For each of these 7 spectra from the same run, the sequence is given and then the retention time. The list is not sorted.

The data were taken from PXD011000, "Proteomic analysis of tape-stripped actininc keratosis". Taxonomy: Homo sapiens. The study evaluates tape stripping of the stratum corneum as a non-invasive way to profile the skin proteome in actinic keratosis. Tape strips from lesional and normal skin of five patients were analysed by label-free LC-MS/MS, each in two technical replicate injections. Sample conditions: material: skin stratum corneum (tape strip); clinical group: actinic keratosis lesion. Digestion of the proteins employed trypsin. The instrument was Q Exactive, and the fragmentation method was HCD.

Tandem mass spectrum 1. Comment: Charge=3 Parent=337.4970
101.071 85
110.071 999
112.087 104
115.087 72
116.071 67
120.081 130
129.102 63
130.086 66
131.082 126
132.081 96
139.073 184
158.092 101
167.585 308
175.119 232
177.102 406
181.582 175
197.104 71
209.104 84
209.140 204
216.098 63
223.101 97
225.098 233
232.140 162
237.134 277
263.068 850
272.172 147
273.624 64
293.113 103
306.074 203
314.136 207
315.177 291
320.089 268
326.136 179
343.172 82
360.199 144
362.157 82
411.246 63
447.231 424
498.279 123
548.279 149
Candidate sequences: {"HSHTTSQGR": "99%"}
Ions assigned:
101.071	imm(Q)
110.071	imm(H)
112.087	imm(R-NH3)
158.092	y1-NH3+
175.119	y1+
181.582	b3++
197.104	a2+
223.101	b4-H2O++
225.098	b2+
232.140	y2+
273.624	b5-H2O++
343.172	y3-NH3+
360.199	y3+
362.157	b3+
447.231	y4+
548.279	y5+
RT: 19.7 min

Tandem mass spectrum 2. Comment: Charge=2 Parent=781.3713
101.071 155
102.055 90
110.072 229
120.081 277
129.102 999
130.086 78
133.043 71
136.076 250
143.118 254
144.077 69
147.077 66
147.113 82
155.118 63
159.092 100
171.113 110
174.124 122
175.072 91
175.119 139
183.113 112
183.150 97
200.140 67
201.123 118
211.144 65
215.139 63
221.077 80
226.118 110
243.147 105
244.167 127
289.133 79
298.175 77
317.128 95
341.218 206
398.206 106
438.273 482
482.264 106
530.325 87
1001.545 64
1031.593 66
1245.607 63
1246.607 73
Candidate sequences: {"(+57.02)-VC(+57.02)EDGPVFYPPPK": "90%"}
Ions assigned:
102.055	imm(E)
120.081	imm(F)
129.102	a1+
130.086	y1-NH3+
133.043	imm(C(cam))
136.076	imm(Y)
147.113	y1+
244.167	y2+
289.133	a2+
317.128	b2+
341.218	y3+
438.273	y4+
1001.545	y9+
1245.607	y11+
1246.607	y11+ isotope
RT: 87.0 min

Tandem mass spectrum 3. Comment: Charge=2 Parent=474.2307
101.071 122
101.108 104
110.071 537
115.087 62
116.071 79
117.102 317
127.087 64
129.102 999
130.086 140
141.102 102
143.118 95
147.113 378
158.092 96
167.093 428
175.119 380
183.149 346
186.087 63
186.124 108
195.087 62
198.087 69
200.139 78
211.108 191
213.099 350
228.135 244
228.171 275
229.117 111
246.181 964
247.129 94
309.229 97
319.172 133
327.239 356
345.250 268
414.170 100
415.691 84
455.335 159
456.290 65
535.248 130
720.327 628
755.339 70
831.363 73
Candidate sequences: {"VQGQSEGSR": "98%"}
Ions assigned:
101.071	imm(Q)
158.092	y1-NH3+
175.119	y1+
200.139	a2+
211.108	b2-NH3+
228.135	b2+
319.172	y3+
415.691	y8-H2O++
535.248	y5+
720.327	y7+
755.339	b8-H2O+
831.363	y8-NH3+
RT: 20.7 min

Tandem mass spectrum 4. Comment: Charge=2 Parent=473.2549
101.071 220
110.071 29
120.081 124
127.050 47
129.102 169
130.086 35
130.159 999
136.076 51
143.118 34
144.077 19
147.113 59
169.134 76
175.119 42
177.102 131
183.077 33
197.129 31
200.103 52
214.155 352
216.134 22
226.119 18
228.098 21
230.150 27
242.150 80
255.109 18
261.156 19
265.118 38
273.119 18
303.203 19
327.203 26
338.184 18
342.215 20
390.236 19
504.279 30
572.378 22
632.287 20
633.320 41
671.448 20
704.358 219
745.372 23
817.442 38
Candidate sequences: {"(+57.02)-ALAENSGVK": "90%"}
Ions assigned:
101.071	a1+
129.102	y1-H2O+
130.086	y1-NH3+
147.113	y1+
214.155	a2+
242.150	b2+
303.203	y3+
390.236	y4+
504.279	y5+
633.320	y6+
704.358	y7+
817.442	y8+
RT: 40.7 min

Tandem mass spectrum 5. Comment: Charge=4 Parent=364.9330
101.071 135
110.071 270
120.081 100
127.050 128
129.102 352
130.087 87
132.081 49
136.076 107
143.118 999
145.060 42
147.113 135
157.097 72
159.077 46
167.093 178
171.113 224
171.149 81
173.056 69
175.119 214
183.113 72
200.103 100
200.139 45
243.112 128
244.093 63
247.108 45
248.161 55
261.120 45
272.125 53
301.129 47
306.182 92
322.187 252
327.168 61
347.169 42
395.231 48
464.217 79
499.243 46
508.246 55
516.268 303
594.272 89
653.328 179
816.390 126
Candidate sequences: {"AVVGDAQYHH(+57.02)FR": "90%"}
Ions assigned:
101.071	imm(Q)
110.071	imm(H)
120.081	imm(F)
129.102	internal-VG-CO
136.076	imm(Y)
143.118	a2+
145.060	internal-GD-CO
157.097	internal-VG
171.113	b2+
173.056	internal-GD
175.119	y1+
200.103	internal-AQ
244.093	internal-GDA
272.125	internal-VGD
301.129	internal-YH
322.187	y2+
327.168	y4++
464.217	y6-NH3++
499.243	y3-NH3+
508.246	y7++
516.268	y3+
594.272	y9++
653.328	y4+
816.390	y5+
RT: 58.9 min

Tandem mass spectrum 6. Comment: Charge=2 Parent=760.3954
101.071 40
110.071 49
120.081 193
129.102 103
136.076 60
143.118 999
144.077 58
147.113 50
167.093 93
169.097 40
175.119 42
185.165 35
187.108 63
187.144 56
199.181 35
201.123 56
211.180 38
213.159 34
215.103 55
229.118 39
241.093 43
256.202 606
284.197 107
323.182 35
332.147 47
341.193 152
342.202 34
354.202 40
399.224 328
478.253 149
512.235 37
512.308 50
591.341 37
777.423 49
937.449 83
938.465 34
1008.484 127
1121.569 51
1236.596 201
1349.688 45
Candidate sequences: {"(+57.02)-LLDIC(+57.02)AAM(+15.99)GLLEK": "85%"}
Ions assigned:
129.102	y1-H2O+
143.118	a1+
147.113	y1+
201.123	internal-LD-CO
229.118	internal-LD
256.202	a2+
284.197	b2+
342.202	internal-LDI
399.224	b3+
512.308	b4+
777.423	y7+
1008.484	y9+
1121.569	y10+
1236.596	y11+
1349.688	y12+
RT: 111.4 min

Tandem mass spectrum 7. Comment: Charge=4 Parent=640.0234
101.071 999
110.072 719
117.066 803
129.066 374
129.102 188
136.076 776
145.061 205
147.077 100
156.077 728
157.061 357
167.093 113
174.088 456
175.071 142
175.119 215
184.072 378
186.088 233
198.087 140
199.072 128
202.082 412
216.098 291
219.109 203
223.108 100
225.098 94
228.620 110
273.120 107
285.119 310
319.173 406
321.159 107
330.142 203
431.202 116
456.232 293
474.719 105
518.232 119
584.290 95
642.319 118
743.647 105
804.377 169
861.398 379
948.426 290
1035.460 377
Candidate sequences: {"(+57.02)-SGQSSYGQHSSGSSQSSGYGQHGSR": "90%"}
Ions assigned:
101.071	imm(Q)
110.072	imm(H)
117.066	a1+
136.076	imm(Y)
145.061	b1+
147.077	internal-SS-CO
157.061	internal-SS-H2O
174.088	a2+
175.071	internal-SS
175.119	y1+
184.072	b2-H2O+
186.088	internal-GQ
198.087	internal-QS-H2O
202.082	b2+
216.098	internal-QS
225.098	internal-HS
228.620	y4++
273.120	internal-GQS
319.173	y3+
321.159	y6++
330.142	b3+
431.202	y8++
456.232	y4+
474.719	y9++
518.232	y10++
584.290	y5+
804.377	y7+
861.398	y8+
948.426	y9+
1035.460	y10+
RT: 39.4 min